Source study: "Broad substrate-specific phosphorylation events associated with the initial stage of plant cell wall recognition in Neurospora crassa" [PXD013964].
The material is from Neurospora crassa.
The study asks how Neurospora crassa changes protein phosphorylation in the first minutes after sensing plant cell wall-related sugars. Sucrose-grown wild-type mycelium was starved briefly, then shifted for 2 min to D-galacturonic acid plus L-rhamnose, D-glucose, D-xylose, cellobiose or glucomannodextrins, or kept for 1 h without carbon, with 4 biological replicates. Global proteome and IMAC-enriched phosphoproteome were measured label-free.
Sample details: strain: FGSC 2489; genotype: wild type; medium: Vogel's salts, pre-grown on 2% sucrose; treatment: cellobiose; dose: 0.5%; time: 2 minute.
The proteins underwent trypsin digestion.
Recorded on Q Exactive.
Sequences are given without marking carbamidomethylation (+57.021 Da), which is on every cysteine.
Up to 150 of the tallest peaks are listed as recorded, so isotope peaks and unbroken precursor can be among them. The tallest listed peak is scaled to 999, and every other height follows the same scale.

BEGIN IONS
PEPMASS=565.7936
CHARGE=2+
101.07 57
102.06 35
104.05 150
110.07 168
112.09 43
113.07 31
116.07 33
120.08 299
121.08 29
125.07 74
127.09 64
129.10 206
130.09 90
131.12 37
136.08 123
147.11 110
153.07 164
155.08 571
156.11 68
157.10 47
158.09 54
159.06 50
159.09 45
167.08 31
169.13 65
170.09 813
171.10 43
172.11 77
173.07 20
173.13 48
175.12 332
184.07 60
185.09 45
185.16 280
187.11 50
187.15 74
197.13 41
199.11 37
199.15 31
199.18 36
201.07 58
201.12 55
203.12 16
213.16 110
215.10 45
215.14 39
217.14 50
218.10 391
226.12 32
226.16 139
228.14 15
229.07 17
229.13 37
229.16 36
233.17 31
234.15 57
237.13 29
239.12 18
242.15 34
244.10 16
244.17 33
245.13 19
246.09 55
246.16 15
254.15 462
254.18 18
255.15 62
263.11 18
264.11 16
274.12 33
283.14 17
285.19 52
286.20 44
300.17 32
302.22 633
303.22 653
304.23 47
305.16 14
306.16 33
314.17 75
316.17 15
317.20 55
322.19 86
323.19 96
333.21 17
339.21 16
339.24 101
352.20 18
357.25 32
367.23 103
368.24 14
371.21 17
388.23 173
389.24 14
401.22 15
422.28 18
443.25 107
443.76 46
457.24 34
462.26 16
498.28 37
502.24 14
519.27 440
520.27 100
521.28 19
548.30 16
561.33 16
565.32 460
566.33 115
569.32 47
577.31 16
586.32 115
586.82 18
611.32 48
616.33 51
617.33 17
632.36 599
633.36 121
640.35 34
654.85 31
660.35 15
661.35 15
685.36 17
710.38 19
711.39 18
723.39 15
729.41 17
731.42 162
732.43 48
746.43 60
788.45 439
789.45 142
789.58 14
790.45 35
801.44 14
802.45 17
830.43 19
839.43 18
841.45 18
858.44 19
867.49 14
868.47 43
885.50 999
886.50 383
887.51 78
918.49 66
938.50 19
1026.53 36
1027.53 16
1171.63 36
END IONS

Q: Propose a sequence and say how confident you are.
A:
* NMPGVIMAAAR | 99%

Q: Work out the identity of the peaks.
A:
104.05: immonium M
112.09: immonium R-NH3
158.09: y(1)-NH3
175.12: y(1)
218.10: a(2)
229.07: b(2)-NH3
229.13: y(2)-NH3
246.09: b(2)
246.16: y(2)
254.15: internal PGV
255.15: internal PGV isotope
274.12: internal MAA
300.17: y(3)-NH3
316.17: internal IMA
317.20: y(3)
367.23: internal PGVI
368.24: internal PGVI isotope
371.21: y(4)-NH3
388.23: y(4)
389.24: y(4) isotope
401.22: internal GVIM
443.25: y(9)++
443.76: y(9)++ isotope
498.28: internal PGVIM
502.24: y(5)-NH3
519.27: y(5)
520.27: y(5) isotope
569.32: internal PGVIMA
632.36: y(6)
633.36: y(6) isotope
731.42: y(7)
732.43: y(7) isotope
788.45: y(8)
789.45: y(8) isotope
790.45: y(8) 2nd isotope
868.47: y(9)-NH3
885.50: y(9)
886.50: y(9) isotope
887.51: y(9) 2nd isotope

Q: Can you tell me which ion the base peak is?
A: The peak at m/z 885.50 comes from y(9), that is, the last 9 residues (PGVIMAAAR), charge 1+.

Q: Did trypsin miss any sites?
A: The peptide contains none.

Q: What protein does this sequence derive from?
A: dihydroxy-acid dehydratase (NCU05683, Q7SBQ5), residues 180 to 190.